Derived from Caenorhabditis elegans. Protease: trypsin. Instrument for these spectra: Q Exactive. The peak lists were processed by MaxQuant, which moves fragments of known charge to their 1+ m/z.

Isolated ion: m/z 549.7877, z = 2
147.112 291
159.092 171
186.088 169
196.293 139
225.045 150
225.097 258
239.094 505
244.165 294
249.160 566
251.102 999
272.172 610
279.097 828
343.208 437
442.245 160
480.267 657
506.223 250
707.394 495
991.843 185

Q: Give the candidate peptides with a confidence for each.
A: DYLNIHAPR
Posterior probability: 99%

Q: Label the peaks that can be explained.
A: 251.102 [a2] | 279.097 [b2] | 480.267 [y4] | 272.172 [y2] | 707.394 [y6] | 343.208 [y3] | 506.223 [b4]

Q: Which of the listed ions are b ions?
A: b2 and b4.